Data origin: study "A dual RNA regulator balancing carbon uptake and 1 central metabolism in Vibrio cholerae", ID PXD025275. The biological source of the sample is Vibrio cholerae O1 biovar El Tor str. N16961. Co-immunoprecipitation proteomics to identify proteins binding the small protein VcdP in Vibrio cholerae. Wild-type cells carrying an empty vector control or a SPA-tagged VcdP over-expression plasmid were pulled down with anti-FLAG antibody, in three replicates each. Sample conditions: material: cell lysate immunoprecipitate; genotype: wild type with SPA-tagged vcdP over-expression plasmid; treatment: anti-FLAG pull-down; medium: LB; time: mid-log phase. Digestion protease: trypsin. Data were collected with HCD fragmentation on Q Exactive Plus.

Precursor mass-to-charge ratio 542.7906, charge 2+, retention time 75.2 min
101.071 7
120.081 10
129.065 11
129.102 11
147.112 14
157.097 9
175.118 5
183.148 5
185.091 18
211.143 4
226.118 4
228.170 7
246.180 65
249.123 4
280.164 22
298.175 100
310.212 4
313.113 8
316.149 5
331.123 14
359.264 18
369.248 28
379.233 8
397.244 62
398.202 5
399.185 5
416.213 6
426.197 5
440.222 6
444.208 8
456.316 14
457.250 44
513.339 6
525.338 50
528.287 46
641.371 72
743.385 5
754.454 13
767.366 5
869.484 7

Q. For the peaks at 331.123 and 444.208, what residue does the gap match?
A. With a residue mass of 113.084, leucine or isoleucine (L/I) matches the gap of 113.085.

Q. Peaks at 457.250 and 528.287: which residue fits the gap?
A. The observed gap, 71.037, agrees with the residue mass of alanine (A), 71.037.

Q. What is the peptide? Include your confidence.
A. GASDILAPQGR
Match confidence: almost certain
Also possible: none found

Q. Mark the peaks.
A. y1 at 175.118, y4 at 457.250, y5 at 528.287, y6 at 641.371, y7 at 754.454, y8 at 869.484, b2 at 129.065, b4 at 331.123, b5 at 444.208, y4-NH3 at 440.222, b4-H2O at 313.113, b5-H2O at 426.197, a2 at 101.071, a5 at 416.213, int(SDI) at 316.149

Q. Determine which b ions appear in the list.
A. b2, b4 and b5.

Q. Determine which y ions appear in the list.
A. y1, y4, y5, y6, y7 and y8.